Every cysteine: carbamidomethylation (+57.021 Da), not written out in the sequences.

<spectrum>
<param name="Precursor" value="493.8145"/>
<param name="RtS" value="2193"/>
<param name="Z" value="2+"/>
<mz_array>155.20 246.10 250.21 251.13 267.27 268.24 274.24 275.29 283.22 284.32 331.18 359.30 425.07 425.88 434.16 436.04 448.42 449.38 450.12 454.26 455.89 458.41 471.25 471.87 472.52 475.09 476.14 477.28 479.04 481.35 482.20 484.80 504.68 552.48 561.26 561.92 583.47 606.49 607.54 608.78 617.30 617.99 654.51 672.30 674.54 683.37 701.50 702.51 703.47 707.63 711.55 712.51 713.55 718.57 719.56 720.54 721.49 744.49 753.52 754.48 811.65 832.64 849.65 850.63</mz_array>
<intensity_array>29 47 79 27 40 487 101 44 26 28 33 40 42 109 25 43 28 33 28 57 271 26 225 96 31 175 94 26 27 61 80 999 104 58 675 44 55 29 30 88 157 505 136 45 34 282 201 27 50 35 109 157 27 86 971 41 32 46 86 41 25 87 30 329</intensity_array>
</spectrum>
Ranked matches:
  K[+8.0142]PVTVADLK[+8.0142] - 99%
Calculated monoisotopic mass: 985.6143 Da
Error: +0.2 ppm
From protein: Formate--tetrahydrofolate ligase (fhs, A6QHR5)
Position in protein: 231-239
Organism: Staphylococcus aureus
Order not shown by the fragments: T4-D7
Interpreted peaks: 155.20 y1, 268.24 y2, 425.88 y8++, 484.80 prec-H2O++, 654.51 y6, 701.50 b7-H2O, 719.56 b7, 720.54 b7 13C, 753.52 y7, 754.48 y7 13C, 832.64 b8, 850.63 y8

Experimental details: Species: Staphylococcus aureus subsp. aureus str. Newman. The proteins had been digested by trypsin. Fragmentation: CID. Fragments were measured at unit resolution, so match them within 0.5 m/z.